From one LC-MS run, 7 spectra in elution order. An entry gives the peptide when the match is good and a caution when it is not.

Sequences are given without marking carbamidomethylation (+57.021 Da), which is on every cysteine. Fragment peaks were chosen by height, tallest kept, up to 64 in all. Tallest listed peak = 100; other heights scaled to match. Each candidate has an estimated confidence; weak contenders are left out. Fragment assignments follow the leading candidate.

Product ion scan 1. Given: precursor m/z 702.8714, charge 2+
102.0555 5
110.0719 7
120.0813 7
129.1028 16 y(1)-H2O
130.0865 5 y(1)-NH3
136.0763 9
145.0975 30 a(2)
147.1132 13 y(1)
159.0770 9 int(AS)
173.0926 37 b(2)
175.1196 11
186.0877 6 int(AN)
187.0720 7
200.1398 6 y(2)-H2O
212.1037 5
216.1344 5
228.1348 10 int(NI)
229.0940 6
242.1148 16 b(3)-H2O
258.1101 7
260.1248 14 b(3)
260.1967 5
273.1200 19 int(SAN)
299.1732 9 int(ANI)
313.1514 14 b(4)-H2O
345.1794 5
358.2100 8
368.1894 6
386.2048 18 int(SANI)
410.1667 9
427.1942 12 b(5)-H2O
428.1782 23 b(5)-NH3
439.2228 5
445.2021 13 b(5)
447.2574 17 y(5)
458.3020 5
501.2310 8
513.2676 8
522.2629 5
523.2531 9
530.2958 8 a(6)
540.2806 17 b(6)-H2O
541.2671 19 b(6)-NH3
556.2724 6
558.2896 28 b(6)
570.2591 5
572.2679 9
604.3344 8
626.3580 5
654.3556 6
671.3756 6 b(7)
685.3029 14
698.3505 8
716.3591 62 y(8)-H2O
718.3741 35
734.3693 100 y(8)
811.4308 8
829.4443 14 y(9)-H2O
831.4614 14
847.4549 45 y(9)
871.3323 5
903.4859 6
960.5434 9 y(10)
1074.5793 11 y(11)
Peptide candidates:
  TASANIIP[Oxidation]SSTGAAK, likely, 70%

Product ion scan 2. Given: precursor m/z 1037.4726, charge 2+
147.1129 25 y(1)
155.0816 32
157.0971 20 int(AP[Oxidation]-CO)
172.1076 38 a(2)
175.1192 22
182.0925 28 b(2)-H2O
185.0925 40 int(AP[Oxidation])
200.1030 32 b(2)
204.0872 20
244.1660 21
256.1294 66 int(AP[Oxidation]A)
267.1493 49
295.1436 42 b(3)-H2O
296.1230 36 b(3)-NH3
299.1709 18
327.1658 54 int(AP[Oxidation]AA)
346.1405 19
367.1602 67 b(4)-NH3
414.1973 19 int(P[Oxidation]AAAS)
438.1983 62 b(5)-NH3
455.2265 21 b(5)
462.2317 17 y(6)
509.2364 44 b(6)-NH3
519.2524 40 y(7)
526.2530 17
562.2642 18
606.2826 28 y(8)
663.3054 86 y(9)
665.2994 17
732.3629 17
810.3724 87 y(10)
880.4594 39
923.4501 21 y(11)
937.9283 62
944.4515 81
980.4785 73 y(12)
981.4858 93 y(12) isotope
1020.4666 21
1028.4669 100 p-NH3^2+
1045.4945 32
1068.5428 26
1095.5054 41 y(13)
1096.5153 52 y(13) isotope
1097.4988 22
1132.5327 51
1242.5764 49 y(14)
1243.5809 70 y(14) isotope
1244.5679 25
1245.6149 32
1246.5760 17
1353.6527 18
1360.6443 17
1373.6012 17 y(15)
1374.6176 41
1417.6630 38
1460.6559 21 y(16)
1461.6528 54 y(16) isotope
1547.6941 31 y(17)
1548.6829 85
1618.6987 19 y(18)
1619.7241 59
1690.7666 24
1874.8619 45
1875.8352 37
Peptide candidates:
  QAP[Oxidation]AAASSMFDGLFGSGGGGGSK with an M+1 precursor, near certain, 99%

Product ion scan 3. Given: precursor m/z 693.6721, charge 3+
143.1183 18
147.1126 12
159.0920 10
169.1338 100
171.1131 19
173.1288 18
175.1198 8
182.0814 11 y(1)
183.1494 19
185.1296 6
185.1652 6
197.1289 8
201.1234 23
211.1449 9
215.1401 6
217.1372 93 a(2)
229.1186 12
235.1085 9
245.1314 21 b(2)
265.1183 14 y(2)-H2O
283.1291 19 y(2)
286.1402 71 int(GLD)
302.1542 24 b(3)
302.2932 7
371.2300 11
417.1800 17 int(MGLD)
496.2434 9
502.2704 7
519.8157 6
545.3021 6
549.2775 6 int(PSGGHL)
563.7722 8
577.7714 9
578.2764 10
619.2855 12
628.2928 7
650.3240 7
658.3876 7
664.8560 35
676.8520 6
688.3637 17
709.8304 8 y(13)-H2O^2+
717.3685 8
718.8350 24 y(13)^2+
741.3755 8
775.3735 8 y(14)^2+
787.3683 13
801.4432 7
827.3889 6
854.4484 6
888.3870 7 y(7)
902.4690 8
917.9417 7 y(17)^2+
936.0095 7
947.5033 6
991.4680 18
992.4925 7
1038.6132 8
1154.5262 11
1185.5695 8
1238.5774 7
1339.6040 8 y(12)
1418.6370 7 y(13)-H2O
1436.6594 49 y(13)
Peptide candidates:
  IMGLDLPSGGHLTHGFYTY, very likely, 90%

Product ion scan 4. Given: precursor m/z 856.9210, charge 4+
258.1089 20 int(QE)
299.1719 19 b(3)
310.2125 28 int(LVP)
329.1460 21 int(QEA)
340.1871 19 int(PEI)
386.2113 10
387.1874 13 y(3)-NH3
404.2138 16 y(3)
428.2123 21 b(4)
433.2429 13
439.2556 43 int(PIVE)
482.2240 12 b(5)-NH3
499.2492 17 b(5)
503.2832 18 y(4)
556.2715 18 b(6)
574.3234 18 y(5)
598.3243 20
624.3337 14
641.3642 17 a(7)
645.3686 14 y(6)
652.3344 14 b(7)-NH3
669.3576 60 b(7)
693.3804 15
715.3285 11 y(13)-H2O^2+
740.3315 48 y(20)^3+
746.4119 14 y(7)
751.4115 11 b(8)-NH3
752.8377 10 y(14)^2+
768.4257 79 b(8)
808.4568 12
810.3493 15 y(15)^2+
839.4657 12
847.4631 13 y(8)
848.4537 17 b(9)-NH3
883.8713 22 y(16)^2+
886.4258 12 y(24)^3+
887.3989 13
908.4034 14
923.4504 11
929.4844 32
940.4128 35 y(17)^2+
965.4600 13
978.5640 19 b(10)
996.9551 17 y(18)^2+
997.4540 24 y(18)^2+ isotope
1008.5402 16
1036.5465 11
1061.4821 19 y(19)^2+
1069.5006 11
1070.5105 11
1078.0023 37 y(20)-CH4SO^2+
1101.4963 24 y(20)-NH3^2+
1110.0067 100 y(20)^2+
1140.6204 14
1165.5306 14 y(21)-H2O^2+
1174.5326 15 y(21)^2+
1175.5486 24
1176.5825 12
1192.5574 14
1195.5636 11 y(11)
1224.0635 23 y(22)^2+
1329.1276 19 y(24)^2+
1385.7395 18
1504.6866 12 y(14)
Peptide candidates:
  AVQEAGLVPIVEPEILM[Oxidation]DGDHNM[Dioxidation]ATTAAVQEK, very likely, 85%

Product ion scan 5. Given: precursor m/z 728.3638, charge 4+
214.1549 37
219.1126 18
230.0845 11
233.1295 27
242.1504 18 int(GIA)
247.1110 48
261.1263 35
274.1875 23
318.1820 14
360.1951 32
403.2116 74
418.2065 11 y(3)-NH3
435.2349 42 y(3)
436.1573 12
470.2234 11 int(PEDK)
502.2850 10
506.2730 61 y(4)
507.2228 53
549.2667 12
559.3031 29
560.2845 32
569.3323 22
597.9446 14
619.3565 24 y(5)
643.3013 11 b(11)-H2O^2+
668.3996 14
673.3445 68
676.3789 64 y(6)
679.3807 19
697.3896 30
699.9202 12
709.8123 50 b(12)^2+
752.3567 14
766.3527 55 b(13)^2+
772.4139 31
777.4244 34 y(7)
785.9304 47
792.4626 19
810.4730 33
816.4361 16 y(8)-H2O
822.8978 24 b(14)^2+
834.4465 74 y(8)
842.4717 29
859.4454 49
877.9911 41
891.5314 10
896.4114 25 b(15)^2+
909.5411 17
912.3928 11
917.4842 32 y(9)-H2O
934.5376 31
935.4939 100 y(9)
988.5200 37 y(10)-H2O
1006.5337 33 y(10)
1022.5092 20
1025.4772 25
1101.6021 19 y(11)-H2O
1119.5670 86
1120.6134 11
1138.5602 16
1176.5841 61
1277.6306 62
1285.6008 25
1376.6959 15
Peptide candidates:
  VMLM[Dioxidation]PEDKPETDLIM[Oxidation]IATGTGIAPYR, likely, 75%
  VM[Dioxidation]LMPEDKPETDLIM[Oxidation]IATGTGIAPYR, long shot, 15%
Too few site-determining ions to place the modification firmly.

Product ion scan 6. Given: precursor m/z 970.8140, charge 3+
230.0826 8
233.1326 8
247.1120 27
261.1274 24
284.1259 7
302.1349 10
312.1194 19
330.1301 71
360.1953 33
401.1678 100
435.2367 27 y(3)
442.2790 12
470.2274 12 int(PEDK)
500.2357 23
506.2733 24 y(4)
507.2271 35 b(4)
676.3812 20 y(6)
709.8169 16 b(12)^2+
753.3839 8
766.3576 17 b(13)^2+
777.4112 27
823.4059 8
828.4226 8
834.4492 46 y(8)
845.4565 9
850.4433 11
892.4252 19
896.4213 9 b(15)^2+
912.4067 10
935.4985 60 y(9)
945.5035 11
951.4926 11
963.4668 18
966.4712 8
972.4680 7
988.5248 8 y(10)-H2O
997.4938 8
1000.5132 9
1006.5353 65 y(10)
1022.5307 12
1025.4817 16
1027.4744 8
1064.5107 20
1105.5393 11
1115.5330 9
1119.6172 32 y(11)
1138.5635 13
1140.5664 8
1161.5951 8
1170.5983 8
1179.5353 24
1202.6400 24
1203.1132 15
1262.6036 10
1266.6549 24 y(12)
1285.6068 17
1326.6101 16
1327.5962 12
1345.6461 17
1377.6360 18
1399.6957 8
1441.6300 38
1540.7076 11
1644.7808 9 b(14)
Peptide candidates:
  VMLM[Dioxidation]PEDKPETDLIM[Oxidation]IATGTGIAPYR, long shot, 30%
  VM[Dioxidation]LMPEDKPETDLIM[Oxidation]IATGTGIAPYR, long shot, 5%
Too few site-determining ions to place the modification firmly.

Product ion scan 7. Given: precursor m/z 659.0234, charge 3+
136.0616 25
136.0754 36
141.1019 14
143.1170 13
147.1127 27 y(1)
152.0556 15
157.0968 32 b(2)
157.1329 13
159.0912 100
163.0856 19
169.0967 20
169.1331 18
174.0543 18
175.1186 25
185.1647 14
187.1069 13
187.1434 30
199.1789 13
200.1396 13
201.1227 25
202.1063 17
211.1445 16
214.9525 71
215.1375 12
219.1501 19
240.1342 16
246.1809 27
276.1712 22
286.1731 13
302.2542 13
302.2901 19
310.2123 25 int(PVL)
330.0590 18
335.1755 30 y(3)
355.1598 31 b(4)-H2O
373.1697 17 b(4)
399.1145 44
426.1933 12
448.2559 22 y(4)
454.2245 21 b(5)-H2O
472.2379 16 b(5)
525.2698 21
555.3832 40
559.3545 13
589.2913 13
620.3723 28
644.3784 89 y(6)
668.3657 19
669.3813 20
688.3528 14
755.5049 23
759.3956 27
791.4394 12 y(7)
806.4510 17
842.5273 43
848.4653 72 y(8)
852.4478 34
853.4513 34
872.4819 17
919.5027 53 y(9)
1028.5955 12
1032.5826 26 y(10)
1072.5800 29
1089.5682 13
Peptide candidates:
  GVESVLSN[Deamidated]GVLAGFPVLGMK, very likely, 90%

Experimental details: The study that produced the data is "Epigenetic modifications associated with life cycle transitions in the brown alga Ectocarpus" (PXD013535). Sample origin: Ectocarpus siliculosus. Sample details: strain: Ec32; material: histones from isolated nuclei; extract: acid-extracted histones, SDS-PAGE gel band, protease digest. Digested with trypsin. MS2 spectra: HCD, acquired on Q Exactive HF-X.